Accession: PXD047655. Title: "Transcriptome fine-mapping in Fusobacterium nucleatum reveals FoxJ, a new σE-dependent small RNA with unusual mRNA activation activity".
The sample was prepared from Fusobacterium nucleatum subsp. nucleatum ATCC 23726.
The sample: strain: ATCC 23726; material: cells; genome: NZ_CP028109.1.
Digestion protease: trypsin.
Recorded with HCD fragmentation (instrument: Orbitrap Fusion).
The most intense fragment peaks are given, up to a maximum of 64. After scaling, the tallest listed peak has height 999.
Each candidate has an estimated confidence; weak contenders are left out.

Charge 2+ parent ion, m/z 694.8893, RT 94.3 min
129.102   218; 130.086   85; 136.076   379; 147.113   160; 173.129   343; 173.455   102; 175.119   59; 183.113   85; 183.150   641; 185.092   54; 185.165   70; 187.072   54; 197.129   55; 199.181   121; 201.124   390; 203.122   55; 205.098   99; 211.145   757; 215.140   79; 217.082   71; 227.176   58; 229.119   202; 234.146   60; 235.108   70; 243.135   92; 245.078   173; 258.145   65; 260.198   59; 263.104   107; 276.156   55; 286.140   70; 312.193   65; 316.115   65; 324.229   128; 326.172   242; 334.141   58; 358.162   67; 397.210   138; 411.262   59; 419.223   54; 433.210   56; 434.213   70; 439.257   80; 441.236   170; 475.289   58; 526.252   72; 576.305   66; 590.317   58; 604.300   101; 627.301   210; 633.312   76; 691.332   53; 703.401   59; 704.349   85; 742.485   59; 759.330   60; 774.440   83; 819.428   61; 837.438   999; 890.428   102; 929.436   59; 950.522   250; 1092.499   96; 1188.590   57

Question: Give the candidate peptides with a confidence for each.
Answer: IDPIIPITEYSK
Confidence: 99%

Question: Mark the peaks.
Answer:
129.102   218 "y1-H2O"; 130.086   85 "y1-NH3"; 136.076   379 "Imm-Y"; 147.113   160 "y1"; 173.129   343 "unknown"; 173.455   102 "unknown"; 175.119   59 "unknown"; 183.113   85 "unknown"; 183.150   641 "unknown"; 185.092   54 "unknown"; 185.165   70 "unknown"; 187.072   54 "unknown"; 197.129   55 "unknown"; 199.181   121 "unknown"; 201.124   390 "a2"; 203.122   55 "unknown"; 205.098   99 "unknown"; 211.145   757 "unknown"; 215.140   79 "unknown"; 217.082   71 "unknown"; 227.176   58 "unknown"; 229.119   202 "b2"; 234.146   60 "y2"; 235.108   70 "unknown"; 243.135   92 "unknown"; 245.078   173 "unknown"; 258.145   65 "unknown"; 260.198   59 "unknown"; 263.104   107 "unknown"; 276.156   55 "unknown"; 286.140   70 "unknown"; 312.193   65 "int(PIT)"; 316.115   65 "unknown"; 324.229   128 "int(PII)"; 326.172   242 "b3"; 334.141   58 "unknown"; 358.162   67 "unknown"; 397.210   138 "y3"; 411.262   59 "a4"; 419.223   54 "y7^2"; 433.210   56 "unknown"; 434.213   70 "unknown"; 439.257   80 "b4"; 441.236   170 "int(PITE)"; 475.289   58 "unknown"; 526.252   72 "y4"; 576.305   66 "unknown"; 590.317   58 "unknown"; 604.300   101 "int(PITEY)"; 627.301   210 "y5"; 633.312   76 "unknown"; 691.332   53 "int(PITEYS)"; 703.401   59 "unknown"; 704.349   85 "unknown"; 742.485   59 "unknown"; 759.330   60 "unknown"; 774.440   83 "unknown"; 819.428   61 "y7-H2O"; 837.438   999 "y7"; 890.428   102 "unknown"; 929.436   59 "unknown"; 950.522   250 "y8"; 1092.499   96 "unknown"; 1188.590   57 "unknown"
Further peaks fit a co-eluting peptide: TVANLWADELEK [z=2] - y2 276.156, y5 633.312, y6 704.349, y7 890.428, y10 1188.590